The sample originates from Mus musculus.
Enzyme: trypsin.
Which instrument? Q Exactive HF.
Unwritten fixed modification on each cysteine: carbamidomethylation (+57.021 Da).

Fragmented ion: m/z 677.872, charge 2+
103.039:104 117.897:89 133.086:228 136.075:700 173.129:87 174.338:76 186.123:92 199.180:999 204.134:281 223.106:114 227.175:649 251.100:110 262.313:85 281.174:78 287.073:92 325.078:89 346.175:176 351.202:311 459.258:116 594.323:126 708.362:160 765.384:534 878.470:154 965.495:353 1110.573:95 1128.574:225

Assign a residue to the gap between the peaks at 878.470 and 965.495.
Gap: 87.025 | Match: serine (S) | Residue mass: 87.032

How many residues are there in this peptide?
The peptide has 13 residues.

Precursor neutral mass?
First m/z − 1.00728, then × 2: 1353.729 Da.

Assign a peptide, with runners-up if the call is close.
LLYSIGNGSVFGK (confidence 99%)

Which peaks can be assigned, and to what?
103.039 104 unknown
117.897 89 unknown
133.086 228 unknown
136.075 700 imm(Y)
173.129 87 unknown
174.338 76 unknown
186.123 92 y2-H2O
199.180 999 a2
204.134 281 y2
223.106 114 int(YS-CO)
227.175 649 b2
251.100 110 int(YS)
262.313 85 unknown
281.174 78 unknown
287.073 92 unknown
325.078 89 unknown
346.175 176 y7-NH3²⁺
351.202 311 y3
459.258 116 b4-H2O
594.323 126 y6
708.362 160 y7
765.384 534 y8
878.470 154 y9
965.495 353 y10
1110.573 95 unknown
1128.574 225 y11

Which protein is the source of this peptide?
Malate dehydrogenase, cytoplasmic (Mdh1, P14152), residues 20 to 32.

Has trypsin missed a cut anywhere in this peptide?
Missed sites: 0.

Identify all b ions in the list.
b2.